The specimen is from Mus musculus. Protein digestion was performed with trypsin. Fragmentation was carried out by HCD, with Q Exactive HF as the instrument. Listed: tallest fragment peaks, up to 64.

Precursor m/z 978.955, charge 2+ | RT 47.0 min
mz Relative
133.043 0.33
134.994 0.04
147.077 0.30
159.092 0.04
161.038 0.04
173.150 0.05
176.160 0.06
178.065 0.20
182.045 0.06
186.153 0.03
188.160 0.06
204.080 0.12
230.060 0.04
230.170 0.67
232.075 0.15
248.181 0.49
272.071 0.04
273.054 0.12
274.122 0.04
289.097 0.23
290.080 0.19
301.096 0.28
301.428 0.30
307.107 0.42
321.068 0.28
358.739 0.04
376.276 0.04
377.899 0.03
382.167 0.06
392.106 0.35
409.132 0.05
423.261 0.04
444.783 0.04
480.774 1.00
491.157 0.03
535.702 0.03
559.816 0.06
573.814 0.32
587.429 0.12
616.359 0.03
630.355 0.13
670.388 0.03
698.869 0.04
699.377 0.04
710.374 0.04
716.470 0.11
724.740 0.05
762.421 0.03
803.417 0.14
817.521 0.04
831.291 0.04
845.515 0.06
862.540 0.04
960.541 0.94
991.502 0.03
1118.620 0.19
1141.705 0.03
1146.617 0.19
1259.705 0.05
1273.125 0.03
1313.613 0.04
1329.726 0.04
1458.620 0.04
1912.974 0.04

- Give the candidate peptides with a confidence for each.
  [TMT6plex]-K[TMT6plex]EEDWIC[Carbamidomethyl]C[Carbamidomethyl]AC[Carbamidomethyl]Q
Est. probability: 99%
Lower-ranked matches: none close

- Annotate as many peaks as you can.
  y1 (147.08), y2 (307.11), b1 (587.43), b2 (716.47), b3 (845.52), b4 (960.54), b5 (1146.62), b5++ (573.81), b6 (1259.71), b6++ (630.36), b7++ (710.37), y2-H2O (289.10), y2-NH3 (290.08), a3 (817.52), a5 (1118.62), int C[Carbamidomethyl]C[Carbamidomethyl]A (392.11), C(cam) immonium (133.04), W immonium (159.09), intact tag (230.17)

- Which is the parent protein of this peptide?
  Myelin-associated oligodendrocyte basic protein (Mobp, Q9D2P8), residues 56 to 66.

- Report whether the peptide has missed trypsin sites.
  1 skipped, after K1.

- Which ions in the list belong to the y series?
  y1 and y2.